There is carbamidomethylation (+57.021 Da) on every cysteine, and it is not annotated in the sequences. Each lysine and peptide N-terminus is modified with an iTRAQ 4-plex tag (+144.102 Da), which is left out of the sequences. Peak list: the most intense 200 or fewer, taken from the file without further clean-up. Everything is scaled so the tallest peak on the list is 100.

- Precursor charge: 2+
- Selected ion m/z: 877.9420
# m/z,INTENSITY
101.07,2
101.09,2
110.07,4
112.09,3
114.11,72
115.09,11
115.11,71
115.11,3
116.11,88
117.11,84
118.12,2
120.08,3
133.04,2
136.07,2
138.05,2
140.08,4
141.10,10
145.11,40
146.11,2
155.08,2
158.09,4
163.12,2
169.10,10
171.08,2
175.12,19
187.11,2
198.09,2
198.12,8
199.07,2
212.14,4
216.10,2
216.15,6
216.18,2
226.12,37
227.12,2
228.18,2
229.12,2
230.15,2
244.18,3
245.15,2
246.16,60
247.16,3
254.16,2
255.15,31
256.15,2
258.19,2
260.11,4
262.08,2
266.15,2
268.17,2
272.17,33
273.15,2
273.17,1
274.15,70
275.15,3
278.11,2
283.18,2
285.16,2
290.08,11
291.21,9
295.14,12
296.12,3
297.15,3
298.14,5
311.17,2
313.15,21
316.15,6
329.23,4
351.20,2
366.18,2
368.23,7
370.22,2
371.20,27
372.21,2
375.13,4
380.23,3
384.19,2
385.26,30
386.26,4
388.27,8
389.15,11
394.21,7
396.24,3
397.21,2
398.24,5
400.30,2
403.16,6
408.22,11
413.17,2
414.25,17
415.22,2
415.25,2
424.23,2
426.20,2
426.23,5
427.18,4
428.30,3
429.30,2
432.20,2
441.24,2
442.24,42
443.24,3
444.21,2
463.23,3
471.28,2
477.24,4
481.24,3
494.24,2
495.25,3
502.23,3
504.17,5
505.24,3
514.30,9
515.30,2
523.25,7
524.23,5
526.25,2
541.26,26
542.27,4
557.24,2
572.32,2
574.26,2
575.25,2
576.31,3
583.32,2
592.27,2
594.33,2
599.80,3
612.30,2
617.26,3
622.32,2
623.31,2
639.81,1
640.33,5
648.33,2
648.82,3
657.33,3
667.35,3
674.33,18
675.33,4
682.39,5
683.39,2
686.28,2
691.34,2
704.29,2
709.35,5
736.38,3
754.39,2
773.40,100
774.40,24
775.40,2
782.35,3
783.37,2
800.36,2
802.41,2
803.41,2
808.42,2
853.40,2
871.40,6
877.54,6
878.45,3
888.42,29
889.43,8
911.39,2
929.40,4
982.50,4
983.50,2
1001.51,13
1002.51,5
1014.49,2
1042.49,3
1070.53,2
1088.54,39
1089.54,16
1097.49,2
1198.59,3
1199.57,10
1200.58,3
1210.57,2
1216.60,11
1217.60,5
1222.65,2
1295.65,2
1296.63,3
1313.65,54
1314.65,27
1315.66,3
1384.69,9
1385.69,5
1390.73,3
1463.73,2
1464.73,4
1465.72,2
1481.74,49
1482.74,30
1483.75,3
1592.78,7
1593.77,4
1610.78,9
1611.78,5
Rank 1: EPAPQSIDVCELPR
Estimated probability: 0.99
Other candidates: none in contention
Modifications: only the fixed ones; Monoisotopic mass: 1753.8791 Da; Bond coverage: 13 of 13; From protein: Tektin-4 (Tekt4, Q149S1); Precursor neutral mass: 1753.869 Da
Annotated peaks: y1 (175.12); y2 (272.17); y3 (385.26); y4 (514.30); y5 (674.33); y6 (773.40); y7 (888.42); y8 (1001.51); y9 (1088.54); y10 (1216.60); y11 (1313.65); y11++ (657.33); y12 (1384.69); y13 (1481.74); b1 (274.15); b2 (371.20); b3 (442.24); b5 (667.35); b6 (754.39); b8 (982.50); y1-NH3 (158.09); y2-H2O (254.16); y2-NH3 (255.15); y3-NH3 (368.23); y7-NH3 (871.40); y9-H2O (1070.53); y10-H2O (1198.59); y10-NH3 (1199.57); y10-H2O++ (599.80); y11-H2O (1295.65); y11-NH3 (1296.63); y11-H2O++ (648.33); y11-NH3++ (648.82); y13-H2O (1463.73); y13-NH3 (1464.73); b3-H2O (424.23); b6-H2O (736.38); a1 (246.16); a3 (414.25); int(PA-CO) (141.10); int(PA) (169.10); int(QS-H2O) (198.09); int(PQ-CO) (198.12); int(QS) (216.10); int(PQ) (226.12); int(ID) (229.12); int(VC) (260.11); int(CE-CO) (262.08); int(PAP) (266.15); int(CE) (290.08); int(PQS-H2O) (295.14); int(APQ) (297.15); int(SID-H2O) (298.14); int(PQS) (313.15); int(SID) (316.15); int(DVC) (375.13); int(APQS) (384.19); int(VCE) (389.15); int(PAPQ) (394.21); int(CEL) (403.16); int(SIDV) (415.22); int(PQSI) (426.23); int(QSID) (444.21); int(PAPQS) (481.24); int(VCEL) (502.23); int(DVCE) (504.17); int(PQSID) (541.26); int(PAPQSI) (594.33); int(PQSIDV) (640.33); immonium Q (101.07); immonium R-NH3 (112.09); immonium C(cam) (133.04); intact tag (145.11); reporter ion (114.11); reporter ion (115.11); reporter ion (115.11); reporter ion (116.11); reporter ion (117.11); reporter ion isotope (118.12); intact tag isotope (146.11); int(PQ) isotope (227.12); a1 isotope (247.16); y2-NH3 isotope (256.15); y2 isotope (273.17); b1 isotope (275.15); b2 isotope (372.21); y3 isotope (386.26); a3 isotope (415.25); b3 isotope (443.24); y4 isotope (515.30); int(PQSID) isotope (542.27); y5 isotope (675.33); y6 isotope (774.40); y6 2nd isotope (775.40); y7 isotope (889.43); b8 isotope (983.50); y8 isotope (1002.51); y9 isotope (1089.54); y10-NH3 isotope (1200.58); y10 isotope (1217.60); y11 isotope (1314.65); y11 2nd isotope (1315.66); y12 isotope (1385.69); y13-NH3 isotope (1465.72); y13 isotope (1482.74); y13 2nd isotope (1483.75)

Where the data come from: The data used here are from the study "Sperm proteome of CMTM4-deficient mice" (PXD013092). Sample species: Mus musculus. Sample conditions: material: sperm; itraq mix: Cmtm4 knockout and wild type. Digestion enzyme: trypsin. Tandem mass spectra were obtained on Q Exactive.